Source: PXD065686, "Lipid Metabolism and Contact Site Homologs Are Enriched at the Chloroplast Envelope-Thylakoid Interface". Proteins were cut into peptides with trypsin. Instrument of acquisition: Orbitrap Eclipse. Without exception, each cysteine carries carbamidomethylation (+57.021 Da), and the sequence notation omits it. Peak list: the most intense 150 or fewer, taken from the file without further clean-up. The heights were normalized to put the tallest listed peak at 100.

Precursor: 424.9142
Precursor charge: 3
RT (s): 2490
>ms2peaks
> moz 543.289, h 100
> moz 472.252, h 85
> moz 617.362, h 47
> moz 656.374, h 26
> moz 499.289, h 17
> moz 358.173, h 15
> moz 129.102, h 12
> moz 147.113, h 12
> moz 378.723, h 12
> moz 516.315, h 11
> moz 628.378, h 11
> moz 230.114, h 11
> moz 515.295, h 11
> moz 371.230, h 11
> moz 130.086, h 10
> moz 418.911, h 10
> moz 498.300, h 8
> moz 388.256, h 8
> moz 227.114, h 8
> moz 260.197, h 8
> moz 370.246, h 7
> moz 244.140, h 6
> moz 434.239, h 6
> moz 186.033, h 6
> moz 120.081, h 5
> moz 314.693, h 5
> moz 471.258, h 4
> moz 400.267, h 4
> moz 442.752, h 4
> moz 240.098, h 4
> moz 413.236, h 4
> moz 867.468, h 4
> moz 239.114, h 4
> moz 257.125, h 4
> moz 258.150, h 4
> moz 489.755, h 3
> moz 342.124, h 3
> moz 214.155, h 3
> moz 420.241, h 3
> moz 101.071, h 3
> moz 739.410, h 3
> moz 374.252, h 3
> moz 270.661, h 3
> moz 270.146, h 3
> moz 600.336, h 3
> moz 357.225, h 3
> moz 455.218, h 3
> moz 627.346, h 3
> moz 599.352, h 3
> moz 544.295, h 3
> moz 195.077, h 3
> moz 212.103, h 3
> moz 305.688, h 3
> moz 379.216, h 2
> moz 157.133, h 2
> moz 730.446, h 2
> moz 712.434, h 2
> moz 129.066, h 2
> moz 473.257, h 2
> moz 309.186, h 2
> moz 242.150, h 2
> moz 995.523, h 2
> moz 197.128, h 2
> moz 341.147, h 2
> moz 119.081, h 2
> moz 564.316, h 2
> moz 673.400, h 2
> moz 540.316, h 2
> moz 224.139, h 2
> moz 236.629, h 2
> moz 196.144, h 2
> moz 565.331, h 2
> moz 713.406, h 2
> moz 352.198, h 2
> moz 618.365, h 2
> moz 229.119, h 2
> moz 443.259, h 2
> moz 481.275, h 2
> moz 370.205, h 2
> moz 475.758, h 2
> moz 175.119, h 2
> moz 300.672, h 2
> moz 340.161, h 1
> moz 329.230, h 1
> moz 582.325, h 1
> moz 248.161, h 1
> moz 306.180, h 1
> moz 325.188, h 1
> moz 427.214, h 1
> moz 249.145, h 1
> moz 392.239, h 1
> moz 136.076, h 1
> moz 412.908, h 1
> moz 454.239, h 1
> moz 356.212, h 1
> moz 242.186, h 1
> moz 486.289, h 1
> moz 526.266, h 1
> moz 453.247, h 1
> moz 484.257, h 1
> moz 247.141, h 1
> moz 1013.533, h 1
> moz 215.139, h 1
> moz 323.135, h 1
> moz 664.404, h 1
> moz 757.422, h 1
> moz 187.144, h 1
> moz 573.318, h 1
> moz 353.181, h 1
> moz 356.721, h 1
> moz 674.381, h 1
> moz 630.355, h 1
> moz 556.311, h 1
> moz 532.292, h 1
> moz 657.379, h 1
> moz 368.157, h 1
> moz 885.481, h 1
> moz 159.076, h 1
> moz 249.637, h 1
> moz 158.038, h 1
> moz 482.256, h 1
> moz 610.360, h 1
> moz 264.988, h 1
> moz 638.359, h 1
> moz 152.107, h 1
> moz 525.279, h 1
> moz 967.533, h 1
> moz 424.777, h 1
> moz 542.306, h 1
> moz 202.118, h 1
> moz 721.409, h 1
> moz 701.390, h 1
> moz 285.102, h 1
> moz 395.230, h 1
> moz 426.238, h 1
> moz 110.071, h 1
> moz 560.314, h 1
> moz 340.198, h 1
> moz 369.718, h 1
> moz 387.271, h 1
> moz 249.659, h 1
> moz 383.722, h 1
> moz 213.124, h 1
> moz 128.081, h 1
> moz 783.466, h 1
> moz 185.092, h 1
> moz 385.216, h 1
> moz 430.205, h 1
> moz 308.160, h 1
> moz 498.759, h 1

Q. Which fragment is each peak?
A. 101.071 = Q immonium; 129.102 = y1-H2O; 130.086 = y1-NH3; 147.113 = y1; 187.144 = int. LT-CO; 197.128 = int. LT-H2O; 202.118 = int. TQ-CO; 212.103 = int. TQ-H2O; 214.155 = int. QI-CO; 215.139 = int. LT; 227.114 = b2-NH3; 229.119 = int. ID; 230.114 = int. TQ; 236.629 = b4++; 242.150 = int. QI; 242.186 = y2-H2O; 244.140 = b2; 257.125 = int. QQ; 260.197 = y2; 300.672 = y5-NH3++; 309.186 = y5++; 329.230 = a3; 340.161 = int. TQQ-H2O; 340.198 = b3-NH3; 356.721 = y6-H2O++; 357.225 = b3; 358.173 = int. TQQ; 370.205 = b7-H2O++; 370.246 = y3-H2O; 371.230 = y3-NH3; 379.216 = b7++; 388.256 = y3; 392.239 = y7-H2O++; 418.911 = p-H2O+++; 434.239 = b8-H2O++; 454.239 = b4-H2O; 471.258 = int. LTQQ; 472.252 = b4; 473.257 = b4 13C; 498.759 = b9-NH3++; 499.289 = y4-NH3; 515.295 = a5; 516.315 = y4; 525.279 = b5-H2O; 526.266 = b5-NH3; 543.289 = b5; 544.295 = b5 13C; 599.352 = y5-H2O; 600.336 = y5-NH3; 617.362 = y5; 618.365 = y5 13C; 628.378 = a6; 638.359 = b6-H2O; 656.374 = b6; 657.379 = b6 13C; 712.434 = y6-H2O; 730.446 = y6; 739.410 = b7-H2O; 757.422 = b7; 783.466 = y7-H2O; 867.468 = b8-H2O; 885.481 = b8; 995.523 = b9-H2O; 1013.533 = b9

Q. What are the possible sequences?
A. SRIDALTQQIK
Reliability: secure

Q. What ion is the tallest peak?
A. Assignment for m/z 543.289: b5, i.e. the first 5 residues (SRIDA), charge 1+.

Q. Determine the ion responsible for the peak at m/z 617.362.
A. m/z: 617.362 | Ion: y5 | Description: the last 5 residues (TQQIK), charge 1+

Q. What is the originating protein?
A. Acetyl-coenzyme A carboxylase carboxyl transferase subunit alpha, chloroplastic (ACCA, Q41008, Pisum sativum), residues 822 to 832 (shared; other genes: 1).